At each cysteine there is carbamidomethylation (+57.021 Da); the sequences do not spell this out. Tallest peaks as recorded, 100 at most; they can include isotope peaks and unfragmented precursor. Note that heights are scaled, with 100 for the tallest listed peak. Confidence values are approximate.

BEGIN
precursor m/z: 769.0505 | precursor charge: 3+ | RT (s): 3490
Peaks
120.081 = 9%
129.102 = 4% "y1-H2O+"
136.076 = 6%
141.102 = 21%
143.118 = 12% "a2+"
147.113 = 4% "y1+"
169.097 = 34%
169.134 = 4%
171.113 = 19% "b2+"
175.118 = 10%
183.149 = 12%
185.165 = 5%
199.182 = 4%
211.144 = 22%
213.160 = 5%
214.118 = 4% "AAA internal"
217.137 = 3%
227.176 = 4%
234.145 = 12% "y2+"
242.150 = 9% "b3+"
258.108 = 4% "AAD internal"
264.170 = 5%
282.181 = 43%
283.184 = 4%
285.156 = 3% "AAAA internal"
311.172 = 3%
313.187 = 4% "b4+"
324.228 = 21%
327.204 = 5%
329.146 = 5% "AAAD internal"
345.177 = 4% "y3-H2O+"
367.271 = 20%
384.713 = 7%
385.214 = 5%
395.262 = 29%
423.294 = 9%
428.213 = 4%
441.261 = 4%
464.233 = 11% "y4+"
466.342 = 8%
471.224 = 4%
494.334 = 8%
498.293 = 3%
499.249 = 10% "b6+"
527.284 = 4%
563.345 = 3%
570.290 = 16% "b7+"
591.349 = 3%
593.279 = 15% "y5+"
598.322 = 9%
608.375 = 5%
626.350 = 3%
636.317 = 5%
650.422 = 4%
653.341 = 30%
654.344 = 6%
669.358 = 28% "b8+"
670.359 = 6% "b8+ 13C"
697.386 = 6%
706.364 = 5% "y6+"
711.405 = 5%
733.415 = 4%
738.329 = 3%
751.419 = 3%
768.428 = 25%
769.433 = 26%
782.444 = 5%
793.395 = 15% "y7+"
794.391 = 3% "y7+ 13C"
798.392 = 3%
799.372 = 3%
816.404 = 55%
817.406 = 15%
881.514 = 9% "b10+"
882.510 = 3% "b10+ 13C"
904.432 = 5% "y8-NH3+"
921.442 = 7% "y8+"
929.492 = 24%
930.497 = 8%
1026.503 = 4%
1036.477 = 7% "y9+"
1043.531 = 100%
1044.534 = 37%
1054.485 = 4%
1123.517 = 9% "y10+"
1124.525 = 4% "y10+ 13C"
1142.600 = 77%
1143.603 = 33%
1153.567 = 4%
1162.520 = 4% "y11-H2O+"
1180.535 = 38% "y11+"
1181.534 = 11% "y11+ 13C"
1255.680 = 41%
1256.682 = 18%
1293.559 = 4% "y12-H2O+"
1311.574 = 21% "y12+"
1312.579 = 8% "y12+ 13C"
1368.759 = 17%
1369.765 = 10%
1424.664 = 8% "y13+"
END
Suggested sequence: VAAAADAVVLIMGSDQSIETESK, 0.90
PTMs: none
Chemical formula: C97H165N25O37S
Monoisotopic mass: 2304.1519 Da
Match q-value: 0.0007
From protein: Beta-xylosidase alpha-L-arabinofuranosidase 2-like (OLEA9_A062204, A0A8S0P6X0)
Looks chimeric with: APLLVNIYPYFAR (2+), giving 169.097 [b2+], 175.118 [y1+], 282.181 [b3+], 395.262 [b4+], 494.334 [b5+], 608.375 [b6+], 653.341 [y5+], 816.404 [y6+], 929.492 [y7+], 1043.531 [y8+], 1142.600 [y9+], 1255.680 [y10+]

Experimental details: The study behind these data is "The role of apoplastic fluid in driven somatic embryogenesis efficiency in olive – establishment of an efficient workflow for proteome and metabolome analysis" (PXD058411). The sample is from Olea europaea subsp. europaea. The study develops a workflow to analyse proteins and metabolites secreted by olive embryogenic cultures into their liquid conditioned medium, to explore factors affecting somatic embryogenesis competence. Secreted proteins were concentrated by lyophilization, precipitated, and identified by LC-MS/MS, while metabolites were profiled by NMR against fresh control medium. Conditioned medium centrifuged, filtered (0.45/0.22 µm), lyophilized, TCA/acetone precipitated (or loaded directly), S-Trap trypsin digestion, C18 StageTip cleanup; nanoLC on 50 cm C18, 90 min gradient, Orbitrap Exploris 240 positive DDA top20 HCD. Proteolysis was carried out with trypsin. The mass spectrometer was Orbitrap Exploris 240.